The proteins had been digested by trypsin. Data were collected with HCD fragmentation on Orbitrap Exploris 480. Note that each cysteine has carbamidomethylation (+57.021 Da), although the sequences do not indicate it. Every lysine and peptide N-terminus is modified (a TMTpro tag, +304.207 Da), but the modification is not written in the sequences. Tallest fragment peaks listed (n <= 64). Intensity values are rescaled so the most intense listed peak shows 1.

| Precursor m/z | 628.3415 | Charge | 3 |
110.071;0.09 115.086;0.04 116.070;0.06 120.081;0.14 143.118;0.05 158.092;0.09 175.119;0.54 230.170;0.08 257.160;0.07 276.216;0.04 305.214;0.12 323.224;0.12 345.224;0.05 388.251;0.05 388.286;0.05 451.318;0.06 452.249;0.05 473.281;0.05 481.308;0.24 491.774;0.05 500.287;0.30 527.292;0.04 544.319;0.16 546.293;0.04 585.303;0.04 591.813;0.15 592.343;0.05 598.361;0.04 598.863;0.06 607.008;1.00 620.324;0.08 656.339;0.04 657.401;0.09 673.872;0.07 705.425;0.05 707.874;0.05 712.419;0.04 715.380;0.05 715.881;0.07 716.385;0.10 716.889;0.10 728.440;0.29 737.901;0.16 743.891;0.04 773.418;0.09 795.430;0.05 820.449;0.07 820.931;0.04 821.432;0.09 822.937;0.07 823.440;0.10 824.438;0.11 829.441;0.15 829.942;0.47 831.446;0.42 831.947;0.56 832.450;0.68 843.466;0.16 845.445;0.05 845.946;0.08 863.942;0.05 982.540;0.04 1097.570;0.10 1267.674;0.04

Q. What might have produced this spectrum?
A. M[+15.9949]FGIDRDAIAQAVR (99%)

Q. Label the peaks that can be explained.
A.
mz,ion
607.01,prec-64^3
175.12,y1
500.29,y9^2
728.44,y7
544.32,y5
843.47,y8
120.08,imm. F
305.21,cleaved tag
1097.57,y10-17
716.89,y13^2 iso1
716.39,y13^2
657.40,y6
158.09,y1-17
845.95,b13-18^2
257.16,y2-17
820.45,b5-64
452.25,b1
491.77,y9-17^2
345.22,y3
473.28,y4
592.34,b3-64
707.87,y13-17^2
705.43,b4-64
1267.67,y12-17
656.34,b3
982.54,y9-17
527.29,y5-17

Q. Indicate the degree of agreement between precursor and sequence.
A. The m/z should be 628.3425 in theory, so the error is -1.5 ppm.

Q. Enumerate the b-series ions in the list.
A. b1 and b3.

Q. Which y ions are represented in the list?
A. y1, y3, y4, y5, y6, y7, y8, y9 and y13.

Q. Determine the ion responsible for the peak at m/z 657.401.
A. m/z 657.401 is identified as y6, representing the last 6 residues (IAQAVR), charge 1+.